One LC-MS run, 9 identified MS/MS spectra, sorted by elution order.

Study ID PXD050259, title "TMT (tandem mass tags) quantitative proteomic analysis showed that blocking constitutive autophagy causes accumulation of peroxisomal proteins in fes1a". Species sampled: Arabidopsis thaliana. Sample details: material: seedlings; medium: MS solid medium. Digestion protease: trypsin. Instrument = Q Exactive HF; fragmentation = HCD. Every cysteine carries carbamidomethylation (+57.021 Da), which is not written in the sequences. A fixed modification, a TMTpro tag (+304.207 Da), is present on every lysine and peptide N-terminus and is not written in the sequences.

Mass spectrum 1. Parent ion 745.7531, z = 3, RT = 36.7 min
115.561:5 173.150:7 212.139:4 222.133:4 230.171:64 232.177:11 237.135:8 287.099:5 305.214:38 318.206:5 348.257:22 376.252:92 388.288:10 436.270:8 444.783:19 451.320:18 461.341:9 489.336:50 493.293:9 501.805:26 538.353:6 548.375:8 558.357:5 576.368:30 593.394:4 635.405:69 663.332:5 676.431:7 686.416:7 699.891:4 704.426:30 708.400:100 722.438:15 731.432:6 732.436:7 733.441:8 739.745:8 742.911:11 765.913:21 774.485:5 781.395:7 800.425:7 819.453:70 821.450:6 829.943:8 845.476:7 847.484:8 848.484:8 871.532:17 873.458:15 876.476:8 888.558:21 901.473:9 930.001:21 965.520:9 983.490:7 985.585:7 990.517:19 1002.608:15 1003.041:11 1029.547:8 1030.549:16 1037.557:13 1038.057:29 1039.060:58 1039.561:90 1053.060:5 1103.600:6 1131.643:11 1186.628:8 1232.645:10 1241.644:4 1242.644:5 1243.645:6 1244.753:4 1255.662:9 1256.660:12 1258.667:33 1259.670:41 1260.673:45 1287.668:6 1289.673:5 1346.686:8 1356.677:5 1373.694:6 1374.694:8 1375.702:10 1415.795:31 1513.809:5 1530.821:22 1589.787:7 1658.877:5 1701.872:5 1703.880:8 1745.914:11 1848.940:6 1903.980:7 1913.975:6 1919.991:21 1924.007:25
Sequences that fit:
1. ALSQN[+0.9840]GNIENPRPSK with an M+1 precursor (0.90)
Modified residues: deamidation on N5; Formula: C83[13C]14H162N24[15N]4O31; Measured neutral mass: 2234.237 Da (M+1 peak)
Peak labels: internal-N[+0.9840]GN (287.099) | cleaved tag (305.214) | y3^2+ (318.206) | a1 (348.257) | b1 (376.252) | y5-17^2+ (436.270) | y5^2+ (444.783) | y1 (451.320) | a2 (461.341) | b2 (489.336) | y6-17^2+ (493.293) | y6^2+ (501.805) | y2 (538.353) | a3 (548.375) | b3-18 (558.357) | b3 (576.368) | y3 (635.405) | a4 (676.431) | b4-18 (686.416) | y10-17^2+ (699.891) | b4 (704.426) | y10^2+ (708.400) | precursor-17^3+ (739.745) | y11^2+ (765.913) | y4-17 (774.485) | b12^2+ (800.425) | b5 (819.453) | y12^2+ (829.943) | a6 (848.484) | y5-17 (871.532) | y13^2+ (873.458) | b6 (876.476) | y5 (888.558) | y14^2+ (930.001) | y6-17 (985.585) | b7 (990.517) | y6 (1002.608) | b8 (1103.600) | y7 (1131.643) | b9 (1232.645) | b10 (1346.686) | y10 (1415.795) | y11 (1530.821) | y12 (1658.877) | y13 (1745.914)

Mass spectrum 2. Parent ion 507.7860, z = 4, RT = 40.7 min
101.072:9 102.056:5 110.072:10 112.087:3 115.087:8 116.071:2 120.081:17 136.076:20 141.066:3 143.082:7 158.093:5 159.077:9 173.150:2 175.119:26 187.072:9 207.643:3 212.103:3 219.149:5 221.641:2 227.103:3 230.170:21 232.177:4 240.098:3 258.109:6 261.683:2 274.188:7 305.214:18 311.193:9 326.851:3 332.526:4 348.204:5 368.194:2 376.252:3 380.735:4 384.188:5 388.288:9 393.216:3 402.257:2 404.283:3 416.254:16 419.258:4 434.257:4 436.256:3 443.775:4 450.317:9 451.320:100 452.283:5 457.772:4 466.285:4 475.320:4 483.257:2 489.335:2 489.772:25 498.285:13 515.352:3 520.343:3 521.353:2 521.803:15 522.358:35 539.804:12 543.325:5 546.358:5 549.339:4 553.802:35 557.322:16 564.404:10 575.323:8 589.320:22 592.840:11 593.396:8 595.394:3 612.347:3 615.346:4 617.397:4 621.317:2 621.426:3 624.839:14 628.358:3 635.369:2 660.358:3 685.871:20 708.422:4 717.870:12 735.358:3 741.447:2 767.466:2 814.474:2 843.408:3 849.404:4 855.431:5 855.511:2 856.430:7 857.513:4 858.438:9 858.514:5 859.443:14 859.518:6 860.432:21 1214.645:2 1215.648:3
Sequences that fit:
1. LRGEAM[+15.9949]QAAADAAK with an M+1 precursor (0.99)
Modified residues: oxidation on M6; Formula: C73[13C]14H149N21[15N]4O27S; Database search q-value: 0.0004; Measured neutral mass: 2027.115 Da (M+1 peak)
Peak labels: Imm-Q (101.072) | Imm-E (102.056) | Imm-R-17 (112.087) | internal-GEA-18 (240.098) | internal-GEA (258.109) | y2^2+ (261.683) | cleaved tag (305.214) | b4^2+ (380.735) | b5^2+ (416.254) | y1 (451.320) | b6^2+ (489.772) | y2 (522.358) | b7^2+ (553.802) | b8^2+ (589.320) | y3 (593.396) | b9^2+ (624.839) | b10^2+ (660.358) | y4 (708.422) | b11^2+ (717.870) | b5-17 (814.474)

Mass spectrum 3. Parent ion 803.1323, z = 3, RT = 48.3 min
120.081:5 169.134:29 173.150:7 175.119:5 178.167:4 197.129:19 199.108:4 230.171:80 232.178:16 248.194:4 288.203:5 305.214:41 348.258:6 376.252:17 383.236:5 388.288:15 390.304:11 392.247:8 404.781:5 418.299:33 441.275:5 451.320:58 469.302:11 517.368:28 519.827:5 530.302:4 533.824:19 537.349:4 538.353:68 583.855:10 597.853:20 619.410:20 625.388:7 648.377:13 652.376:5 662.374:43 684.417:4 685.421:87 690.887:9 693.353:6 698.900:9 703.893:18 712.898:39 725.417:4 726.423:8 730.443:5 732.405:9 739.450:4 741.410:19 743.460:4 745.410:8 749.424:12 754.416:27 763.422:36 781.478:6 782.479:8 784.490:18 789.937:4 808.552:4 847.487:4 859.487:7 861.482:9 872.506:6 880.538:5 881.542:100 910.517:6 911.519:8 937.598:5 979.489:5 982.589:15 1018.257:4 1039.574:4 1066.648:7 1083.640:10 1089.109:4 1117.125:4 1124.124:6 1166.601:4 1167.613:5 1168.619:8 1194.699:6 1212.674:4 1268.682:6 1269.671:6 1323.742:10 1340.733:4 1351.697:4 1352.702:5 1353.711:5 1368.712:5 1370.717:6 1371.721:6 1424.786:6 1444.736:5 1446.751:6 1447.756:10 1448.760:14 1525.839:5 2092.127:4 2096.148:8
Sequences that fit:
1. AKEEQETTPVFSK with an M+1 precursor (0.99)
Modified residues: only the fixed ones; Formula: C89[13C]21H179N19[15N]6O33; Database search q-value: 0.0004; Measured neutral mass: 2406.375 Da (M+1 peak)
Peak labels: Imm-F (120.081) | internal-PV-28 (169.134) | internal-PV (197.129) | internal-TP (199.108) | cleaved tag (305.214) | a1 (348.258) | b1 (376.252) | b2^2+ (404.781) | y5^2+ (441.275) | y1 (451.320) | b3^2+ (469.302) | b4^2+ (533.824) | y2 (538.353) | b5^2+ (597.853) | b6^2+ (662.374) | y3 (685.421) | b7-18^2+ (703.893) | b7^2+ (712.898) | b8-18^2+ (754.416) | b8^2+ (763.422) | y4 (784.490) | b2 (808.552) | b10^2+ (861.482) | y5 (881.542) | b3 (937.598) | y6 (982.589) | b4 (1066.648) | y7 (1083.640) | b5 (1194.699) | y8 (1212.674) | b6 (1323.742) | y9 (1340.733) | b7 (1424.786) | b8 (1525.839)

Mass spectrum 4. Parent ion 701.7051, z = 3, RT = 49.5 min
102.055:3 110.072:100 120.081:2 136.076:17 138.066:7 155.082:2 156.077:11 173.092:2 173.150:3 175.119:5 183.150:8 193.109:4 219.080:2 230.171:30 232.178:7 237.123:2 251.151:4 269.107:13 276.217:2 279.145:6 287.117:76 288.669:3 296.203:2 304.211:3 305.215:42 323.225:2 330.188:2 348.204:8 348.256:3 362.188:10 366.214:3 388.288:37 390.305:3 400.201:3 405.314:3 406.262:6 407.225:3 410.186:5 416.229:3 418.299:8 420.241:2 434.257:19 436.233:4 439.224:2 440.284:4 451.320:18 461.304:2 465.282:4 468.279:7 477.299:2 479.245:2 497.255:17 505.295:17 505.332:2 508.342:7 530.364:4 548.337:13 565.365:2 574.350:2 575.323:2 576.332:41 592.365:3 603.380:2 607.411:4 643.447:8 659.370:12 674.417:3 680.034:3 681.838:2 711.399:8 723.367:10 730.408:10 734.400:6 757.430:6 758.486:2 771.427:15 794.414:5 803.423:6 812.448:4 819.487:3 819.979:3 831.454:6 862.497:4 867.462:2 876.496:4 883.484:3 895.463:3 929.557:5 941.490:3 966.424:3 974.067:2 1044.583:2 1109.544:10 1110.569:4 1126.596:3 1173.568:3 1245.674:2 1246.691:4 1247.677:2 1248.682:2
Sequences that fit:
1. EAAM[+15.9949]ATYDKPIHM with an M+1 precursor (0.99)
Modified residues: oxidation on M4; Formula: C80[13C]14H150N18[15N]4O27S2; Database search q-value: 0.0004; Measured neutral mass: 2102.093 Da (M+1 peak)
Peak labels: Imm-E (102.055) | Imm-H (110.072) | Imm-Y (136.076) | internal-AT-18 (155.082) | internal-AT (173.092) | internal-AM[+15.9949] (219.080) | internal-IH (251.151) | y2-18 (269.107) | y2 (287.117) | cleaved tag (305.215) | internal-PIH (348.204) | y3 (400.201) | a1 (406.262) | b1 (434.257) | y5^2+ (465.282) | a2 (477.299) | y4-18 (479.245) | y4 (497.255) | b2 (505.295) | internal-KP (530.364) | a3 (548.337) | b3 (576.332) | internal-KPI (643.447) | b4-64 (659.370) | precursor-64^3+ (680.034) | internal-YDK (711.399) | b4 (723.367) | b5-64 (730.408) | b9^2+ (803.423) | internal-TYDK (812.448) | b6-64 (831.454) | y5 (929.557) | y6 (1044.583) | b8-64 (1109.544)

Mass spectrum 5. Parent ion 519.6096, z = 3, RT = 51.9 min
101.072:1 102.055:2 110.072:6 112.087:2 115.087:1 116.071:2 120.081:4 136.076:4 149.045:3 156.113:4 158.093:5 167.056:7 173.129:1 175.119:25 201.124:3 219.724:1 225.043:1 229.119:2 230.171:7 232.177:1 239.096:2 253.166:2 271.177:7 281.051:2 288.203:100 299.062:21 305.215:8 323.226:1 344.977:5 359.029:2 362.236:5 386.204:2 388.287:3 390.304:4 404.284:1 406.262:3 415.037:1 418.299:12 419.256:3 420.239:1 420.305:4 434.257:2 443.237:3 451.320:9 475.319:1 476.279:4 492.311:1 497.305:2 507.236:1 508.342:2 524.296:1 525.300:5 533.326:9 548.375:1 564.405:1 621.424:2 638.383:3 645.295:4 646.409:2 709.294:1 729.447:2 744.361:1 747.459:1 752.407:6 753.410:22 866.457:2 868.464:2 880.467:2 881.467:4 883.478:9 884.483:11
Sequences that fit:
1. IDITVSDAM[+15.9949]NR with an M+2 precursor (0.99)
Modified residues: oxidation on M9; Formula: C58[13C]7H112N16[15N]2O23S; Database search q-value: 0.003; Measured neutral mass: 1555.807 Da (M+2 peak)
Peak labels: Imm-R-17 (112.087) | y1-17 (158.093) | y1 (175.119) | cleaved tag (305.215) | a1 (390.304) | b1 (418.299) | y4-64 (443.237) | y4 (507.236) | b2 (533.326) | y6-64 (645.295) | b3 (646.409) | y6 (709.294) | b4-18 (729.447) | y7-64 (744.361) | b4 (747.459)

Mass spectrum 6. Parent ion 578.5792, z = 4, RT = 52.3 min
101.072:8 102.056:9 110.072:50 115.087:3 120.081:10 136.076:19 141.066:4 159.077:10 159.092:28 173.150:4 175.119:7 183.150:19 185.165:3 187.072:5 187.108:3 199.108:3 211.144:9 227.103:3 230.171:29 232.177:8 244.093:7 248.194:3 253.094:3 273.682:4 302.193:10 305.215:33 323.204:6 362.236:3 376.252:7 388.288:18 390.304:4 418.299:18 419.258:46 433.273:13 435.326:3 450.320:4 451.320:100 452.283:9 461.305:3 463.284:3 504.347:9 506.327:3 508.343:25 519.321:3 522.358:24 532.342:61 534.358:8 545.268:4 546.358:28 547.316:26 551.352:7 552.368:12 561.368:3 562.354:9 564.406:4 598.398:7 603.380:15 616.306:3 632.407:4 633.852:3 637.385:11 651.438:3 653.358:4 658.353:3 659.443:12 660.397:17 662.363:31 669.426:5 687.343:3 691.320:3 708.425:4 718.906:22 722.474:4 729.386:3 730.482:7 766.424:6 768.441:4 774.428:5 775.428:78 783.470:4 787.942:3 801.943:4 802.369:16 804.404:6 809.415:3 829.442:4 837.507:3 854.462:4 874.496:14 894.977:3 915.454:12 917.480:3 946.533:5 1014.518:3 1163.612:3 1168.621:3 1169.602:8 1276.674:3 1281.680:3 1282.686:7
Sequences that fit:
1. NLAGDVIGTRTEAADAK with an M+1 precursor (0.99)
Modified residues: only the fixed ones; Formula: C86[13C]14H170N24[15N]4O33; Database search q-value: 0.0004; Measured neutral mass: 2310.288 Da (M+1 peak)
Peak labels: Imm-E (102.056) | internal-GT-18 (141.066) | internal-GT (159.077) | internal-AD (187.072) | internal-AGD (244.093) | cleaved tag (305.215) | b1 (419.258) | y1 (451.320) | a2 (504.347) | y2 (522.358) | b2 (532.342) | b3 (603.380) | a4 (632.407) | y9^2+ (633.852) | y3 (637.385) | y10-18^2+ (653.358) | b4 (660.397) | y10^2+ (662.363) | y4 (708.425) | y11^2+ (718.906) | b12^2+ (766.424) | y12^2+ (768.441) | b5 (775.428) | b13^2+ (801.943) | y14^2+ (854.462) | b6 (874.496) | b15^2+ (894.977) | y16^2+ (946.533)

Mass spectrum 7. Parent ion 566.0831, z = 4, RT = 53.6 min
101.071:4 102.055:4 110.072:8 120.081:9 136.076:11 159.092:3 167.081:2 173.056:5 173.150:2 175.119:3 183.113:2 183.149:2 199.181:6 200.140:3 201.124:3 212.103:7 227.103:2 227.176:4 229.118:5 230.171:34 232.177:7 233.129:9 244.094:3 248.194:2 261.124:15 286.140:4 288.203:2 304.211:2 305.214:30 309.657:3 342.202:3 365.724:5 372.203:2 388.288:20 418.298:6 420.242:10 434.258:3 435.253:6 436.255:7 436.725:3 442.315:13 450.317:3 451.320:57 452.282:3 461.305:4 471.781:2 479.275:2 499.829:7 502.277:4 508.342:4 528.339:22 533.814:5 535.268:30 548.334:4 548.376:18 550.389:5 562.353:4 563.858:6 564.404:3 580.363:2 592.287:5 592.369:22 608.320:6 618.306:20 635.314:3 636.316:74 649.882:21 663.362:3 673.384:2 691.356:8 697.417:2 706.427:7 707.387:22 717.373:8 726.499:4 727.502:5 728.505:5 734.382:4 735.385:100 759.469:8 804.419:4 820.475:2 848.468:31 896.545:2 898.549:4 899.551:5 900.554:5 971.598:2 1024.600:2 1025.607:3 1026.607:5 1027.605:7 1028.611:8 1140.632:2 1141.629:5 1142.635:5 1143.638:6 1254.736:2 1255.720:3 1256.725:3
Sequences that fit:
1. DDTVILDGAGDKK with an M+2 precursor (0.99)
Modified residues: only the fixed ones; Formula: C80[13C]21H170N18[15N]6O32; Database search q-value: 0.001; Measured neutral mass: 2260.303 Da (M+2 peak)
Peak labels: internal-DG (173.056) | internal-TV-18 (183.113) | internal-IL-28 (199.181) | internal-TV (201.124) | internal-IL (227.176) | internal-LD (229.118) | internal-DGA (244.094) | internal-LDG (286.140) | cleaved tag (305.214) | internal-ILD (342.202) | b1 (420.242) | y2^2+ (442.315) | y1 (451.320) | y3^2+ (499.829) | y4^2+ (528.339) | b2 (535.268) | internal-DK (548.334) | y5^2+ (563.858) | y6^2+ (592.369) | a3 (608.320) | b3-18 (618.306) | b3 (636.316) | y7^2+ (649.882) | y8-18^2+ (697.417) | y8^2+ (706.427) | a4 (707.387) | b4-18 (717.373) | b4 (735.385) | a5 (820.475) | b5 (848.468)

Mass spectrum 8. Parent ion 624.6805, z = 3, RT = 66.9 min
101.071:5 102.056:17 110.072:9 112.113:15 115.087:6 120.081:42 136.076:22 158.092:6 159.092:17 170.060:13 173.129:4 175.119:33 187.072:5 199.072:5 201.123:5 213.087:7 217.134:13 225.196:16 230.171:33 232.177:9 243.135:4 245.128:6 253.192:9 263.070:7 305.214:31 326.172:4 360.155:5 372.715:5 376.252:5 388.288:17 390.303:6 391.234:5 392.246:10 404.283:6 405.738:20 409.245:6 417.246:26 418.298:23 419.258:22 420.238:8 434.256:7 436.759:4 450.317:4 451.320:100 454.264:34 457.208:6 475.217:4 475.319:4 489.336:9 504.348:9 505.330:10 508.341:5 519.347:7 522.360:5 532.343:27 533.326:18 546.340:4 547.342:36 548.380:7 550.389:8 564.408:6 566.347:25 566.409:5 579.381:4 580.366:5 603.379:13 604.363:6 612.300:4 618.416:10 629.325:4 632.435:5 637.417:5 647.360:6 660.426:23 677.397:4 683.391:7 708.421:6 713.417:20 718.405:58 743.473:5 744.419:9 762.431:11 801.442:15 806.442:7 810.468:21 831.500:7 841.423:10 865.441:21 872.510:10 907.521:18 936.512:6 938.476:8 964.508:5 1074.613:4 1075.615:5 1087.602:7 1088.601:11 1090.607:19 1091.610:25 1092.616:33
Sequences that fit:
1. NIAN[+0.9840]M[+15.9949]VPPFDK with an M+1 precursor (0.85)
Modified residues: deamidation on N4 and oxidation on M5; Formula: C72[13C]14H137N15[15N]4O24S; Measured neutral mass: 1871.020 Da (M+1 peak)
Peak labels: Imm-F (120.081) | cleaved tag (305.214) | internal-PFD (360.155) | y4^2+ (405.738) | b1 (419.258) | y1 (451.320) | y5^2+ (454.264) | internal-PPFD (457.208) | a2 (504.348) | b2 (532.343) | y2 (566.347) | b3 (603.379) | y3 (713.417) | b4 (718.405) | b5-64 (801.442) | y4 (810.468) | b5 (865.441) | y5 (907.521) | a6 (936.512) | b6 (964.508)

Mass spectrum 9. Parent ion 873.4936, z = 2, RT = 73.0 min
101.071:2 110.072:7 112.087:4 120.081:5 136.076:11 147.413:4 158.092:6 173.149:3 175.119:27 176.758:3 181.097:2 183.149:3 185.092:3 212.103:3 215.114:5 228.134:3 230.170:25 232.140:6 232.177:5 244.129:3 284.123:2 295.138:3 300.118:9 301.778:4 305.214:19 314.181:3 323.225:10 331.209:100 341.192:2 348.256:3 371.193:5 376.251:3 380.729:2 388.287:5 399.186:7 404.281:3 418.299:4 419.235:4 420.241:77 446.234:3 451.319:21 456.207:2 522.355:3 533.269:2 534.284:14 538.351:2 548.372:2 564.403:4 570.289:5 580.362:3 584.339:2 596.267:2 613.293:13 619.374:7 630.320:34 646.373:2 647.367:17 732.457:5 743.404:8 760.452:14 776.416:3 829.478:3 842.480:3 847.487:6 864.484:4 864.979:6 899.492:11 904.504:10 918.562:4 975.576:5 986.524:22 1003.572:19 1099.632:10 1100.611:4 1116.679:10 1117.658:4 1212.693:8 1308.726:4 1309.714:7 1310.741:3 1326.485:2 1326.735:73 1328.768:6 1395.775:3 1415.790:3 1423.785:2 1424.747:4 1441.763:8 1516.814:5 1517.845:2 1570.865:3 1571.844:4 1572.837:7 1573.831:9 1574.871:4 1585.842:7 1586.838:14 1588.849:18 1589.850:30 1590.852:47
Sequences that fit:
1. N[+0.9840]NLISGVIPSDVGR (0.99)
Modified residues: deamidation on N1; Formula: C69[13C]7H129N19[15N]2O25; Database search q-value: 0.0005; Measured neutral mass: 1744.973 Da
Peak labels: Imm-R-17 (112.087) | y1-17 (158.092) | y1 (175.119) | internal-PS (185.092) | y2-17 (215.114) | internal-NL (228.134) | y2 (232.140) | internal-SGV (244.129) | internal-PSD (300.118) | cleaved tag (305.214) | y3-17 (314.181) | y3 (331.209) | internal-PSDV (399.186) | b1 (420.241) | y4 (446.234) | internal-PSDVG (456.207) | y5 (533.269) | b2 (534.284) | y6-17 (613.293) | a3 (619.374) | y6 (630.320) | b3 (647.367) | a4 (732.457) | y7 (743.404) | b4 (760.452) | b5-18 (829.478) | y8 (842.480) | b5 (847.487) | precursor-18^2+ (864.484) | precursor-17^2+ (864.979) | y9 (899.492) | b6 (904.504) | a7 (975.576) | y10 (986.524) | b7 (1003.572) | y12 (1212.693) | y13-18 (1308.726) | y13-17 (1309.714) | y13 (1326.735)